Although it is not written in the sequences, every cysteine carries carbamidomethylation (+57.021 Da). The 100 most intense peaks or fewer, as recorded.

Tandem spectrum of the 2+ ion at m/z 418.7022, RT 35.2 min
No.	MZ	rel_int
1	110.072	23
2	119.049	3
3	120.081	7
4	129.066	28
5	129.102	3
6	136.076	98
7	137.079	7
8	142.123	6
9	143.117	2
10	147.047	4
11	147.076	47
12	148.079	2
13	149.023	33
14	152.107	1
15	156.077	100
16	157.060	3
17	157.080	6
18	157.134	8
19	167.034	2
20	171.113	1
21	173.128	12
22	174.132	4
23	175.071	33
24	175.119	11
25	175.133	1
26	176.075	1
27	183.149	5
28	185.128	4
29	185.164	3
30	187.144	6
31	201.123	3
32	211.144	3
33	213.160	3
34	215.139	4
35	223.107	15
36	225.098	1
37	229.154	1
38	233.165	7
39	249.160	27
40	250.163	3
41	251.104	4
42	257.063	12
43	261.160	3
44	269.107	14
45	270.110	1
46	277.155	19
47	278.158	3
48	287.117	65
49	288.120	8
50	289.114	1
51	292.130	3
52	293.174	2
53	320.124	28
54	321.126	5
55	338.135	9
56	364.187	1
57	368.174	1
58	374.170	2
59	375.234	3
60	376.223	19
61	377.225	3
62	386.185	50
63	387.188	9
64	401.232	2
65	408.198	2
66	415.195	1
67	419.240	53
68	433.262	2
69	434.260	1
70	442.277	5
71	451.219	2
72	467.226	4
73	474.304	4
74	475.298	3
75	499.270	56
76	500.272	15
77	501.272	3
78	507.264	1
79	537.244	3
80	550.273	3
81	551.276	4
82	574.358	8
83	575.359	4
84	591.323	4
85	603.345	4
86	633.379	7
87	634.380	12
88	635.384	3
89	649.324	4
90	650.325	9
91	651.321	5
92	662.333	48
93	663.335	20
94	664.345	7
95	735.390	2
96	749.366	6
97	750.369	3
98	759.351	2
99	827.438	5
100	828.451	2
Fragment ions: y1 at 156.077, y2 at 287.117, y3 at 386.185, y4 at 499.270, y5 at 662.333, y6 at 749.366, b2 at 175.071, b3 at 338.135, b4 at 451.219, y2-H2O at 269.107, y3-H2O at 368.174, b2-H2O at 157.060, b3-H2O at 320.124, a2 at 147.076, int(LV-CO) at 185.164, int(LV) at 213.160, int(SY-CO) at 223.107, int(YL-CO) at 249.160, int(SY) at 251.104, int(YL) at 277.155, int(SYL) at 364.187, int(YLV) at 376.223, int(YLVM) at 507.264, H immonium at 110.072, Y immonium at 136.076, Y immonium isotope at 137.079, a2 isotope at 148.079, y1 isotope at 157.080, b2 isotope at 176.075, int(YL-CO) isotope at 250.163, y2-H2O isotope at 270.110, int(YL) isotope at 278.158, y2 isotope at 288.120, b3-H2O isotope at 321.126, int(YLV) isotope at 377.225, y3 isotope at 387.188, y4 isotope at 500.272, y4 2nd isotope at 501.272, y5 isotope at 663.335, y6 isotope at 750.369
Candidate peptides: {"SSYLVMH": "99%"}
Mods: none; Calculated monoisotopic mass: 835.3898 Da; Error: +0.0 ppm; From protein: Zinc finger protein 544 (ZNF544, Q6NX49); Protein positions: 644-650; Measured neutral mass: 835.390 Da; Residues whose order the peaks leave open: none

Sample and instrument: Sampled organism(s): Homo sapiens. MS2 fragmentation method: HCD.